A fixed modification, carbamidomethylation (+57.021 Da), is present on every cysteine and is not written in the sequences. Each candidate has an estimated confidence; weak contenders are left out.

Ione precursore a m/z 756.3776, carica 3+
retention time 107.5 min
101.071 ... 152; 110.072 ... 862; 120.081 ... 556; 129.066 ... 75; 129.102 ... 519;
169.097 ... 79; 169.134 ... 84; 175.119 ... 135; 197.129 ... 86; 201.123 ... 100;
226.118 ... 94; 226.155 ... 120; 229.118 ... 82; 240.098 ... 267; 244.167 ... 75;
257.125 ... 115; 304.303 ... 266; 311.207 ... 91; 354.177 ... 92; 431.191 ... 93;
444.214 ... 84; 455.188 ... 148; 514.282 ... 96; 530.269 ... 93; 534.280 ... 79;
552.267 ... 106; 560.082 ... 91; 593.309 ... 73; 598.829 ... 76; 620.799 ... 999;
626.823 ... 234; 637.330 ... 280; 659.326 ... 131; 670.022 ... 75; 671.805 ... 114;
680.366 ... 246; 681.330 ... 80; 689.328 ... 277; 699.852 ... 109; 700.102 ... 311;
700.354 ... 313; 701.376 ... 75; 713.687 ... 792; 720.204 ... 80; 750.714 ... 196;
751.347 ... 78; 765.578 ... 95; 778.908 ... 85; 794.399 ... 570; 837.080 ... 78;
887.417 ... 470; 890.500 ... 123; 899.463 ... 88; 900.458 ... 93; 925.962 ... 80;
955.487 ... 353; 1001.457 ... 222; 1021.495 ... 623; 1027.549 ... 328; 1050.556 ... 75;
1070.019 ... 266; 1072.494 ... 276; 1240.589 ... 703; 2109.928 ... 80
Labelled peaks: [(110.072, "imm H"), (120.081, "imm F"), (169.097, "internal PA"), (175.119, "y1"), (201.123, "internal LD-CO"), (226.155, "b2"), (229.118, "internal LD"), (257.125, "internal AAN"), (354.177, "internal PAAN"), (444.214, "y7²⁺"), (514.282, "b9²⁺"), (552.267, "internal PPELD"), (620.799, "y11²⁺"), (659.326, "y5"), (680.366, "b6"), (689.328, "y12²⁺"), (713.687, "y19³⁺"), (750.714, "prec-NH3³⁺"), (794.399, "y14²⁺"), (887.417, "y7"), (890.500, "b8"), (1001.457, "y8"), (1021.495, "y18²⁺"), (1027.549, "b9"), (1070.019, "y19²⁺"), (1072.494, "y9"), (1240.589, "y11")]
Assignment: KPPELDPLHPAANPMEHFAR
ID confidence: 90%
Theoretical neutral mass: 2266.1317 Da
Bonds covered: 10 of 19
Protein: Arginine-glutamic acid dipeptide repeats protein (RERE, Q9P2R6)
Position in protein: 1330-1349
Organism: Homo sapiens
Observed mass: 2266.111 Da

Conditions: Organism of origin: Homo sapiens. Recorded for this sample: strain: U2OS; material: cells; method: Q Exactive HF. Fragmentation = HCD.